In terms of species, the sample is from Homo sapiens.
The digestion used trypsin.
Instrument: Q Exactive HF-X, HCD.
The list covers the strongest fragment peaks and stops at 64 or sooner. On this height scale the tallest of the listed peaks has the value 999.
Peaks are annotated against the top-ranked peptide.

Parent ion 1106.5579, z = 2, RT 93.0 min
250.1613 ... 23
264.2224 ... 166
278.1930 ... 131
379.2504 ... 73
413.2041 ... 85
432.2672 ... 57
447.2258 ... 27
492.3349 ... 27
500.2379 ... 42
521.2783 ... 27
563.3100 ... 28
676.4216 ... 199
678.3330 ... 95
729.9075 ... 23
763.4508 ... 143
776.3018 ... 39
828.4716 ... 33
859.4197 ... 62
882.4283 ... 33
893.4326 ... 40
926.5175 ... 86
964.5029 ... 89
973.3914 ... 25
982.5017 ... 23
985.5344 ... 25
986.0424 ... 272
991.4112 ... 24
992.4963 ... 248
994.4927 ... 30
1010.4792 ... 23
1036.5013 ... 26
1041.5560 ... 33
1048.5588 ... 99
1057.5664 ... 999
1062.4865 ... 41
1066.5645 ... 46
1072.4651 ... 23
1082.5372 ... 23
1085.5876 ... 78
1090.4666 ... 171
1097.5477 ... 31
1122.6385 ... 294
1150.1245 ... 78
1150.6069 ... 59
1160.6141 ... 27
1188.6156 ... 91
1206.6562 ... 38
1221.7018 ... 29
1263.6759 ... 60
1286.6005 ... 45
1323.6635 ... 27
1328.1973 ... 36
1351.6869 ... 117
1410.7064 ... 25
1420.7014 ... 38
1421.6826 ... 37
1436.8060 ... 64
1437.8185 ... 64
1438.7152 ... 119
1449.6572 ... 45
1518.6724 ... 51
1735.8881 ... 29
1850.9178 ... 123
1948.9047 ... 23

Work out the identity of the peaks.
264.2224	y(2) +LK(+4.03)
379.2504	y(3) +D
492.3349	y(4) +I
676.4216	y(6) +PS
763.4508	y(7) +S
926.5175	y(8) +Y
1122.6385	y(10) +PV
1221.7018	y(11) +V
1436.8060	y(13) +SQ
250.1613	b(2) +R(+6.02)S
776.3018	b(6)
991.4112	b(8) +SQ
1090.4666	b(9) +V
1286.6005	b(11) +PV
1449.6572	b(12) +Y
1948.9047	b(17)
432.2672	b(4)-H3PO4
563.3100	b(5)-H3PO4
678.3330	b(6)-H3PO4
893.4326	b(8)-H3PO4
973.3914	b(8)-H2O
992.4963	b(9)-H3PO4
1072.4651	b(9)-H2O
1188.6156	b(11)-H3PO4
1351.6869	b(12)-H3PO4
1438.7152	b(13)-H3PO4
1518.6724	b(13)-H2O
1735.8881	b(16)-H3PO4
1850.9178	b(17)-H3PO4
982.5017	b(18)-H3PO4++
1057.5664	precursor-H3PO4++
1097.5477	precursor-H2O++
413.2041	PSID internal
447.2258	PVYS internal
1437.8185	y(13) isotope

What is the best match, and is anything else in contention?
R(+6.02)SLS(+79.97)MDSQVPVYSPSIDLK(+4.03)
Reliability: fairly confident, 95%
Close rivals: R(+6.02)S(+79.97)LSMDSQVPVYSPSIDLK(+4.03) [doubtful, 5%]
Positional isomers that this scan does not fully resolve.

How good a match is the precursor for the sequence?
Against the calculated m/z of 1106.5519, the error is +5.5 ppm.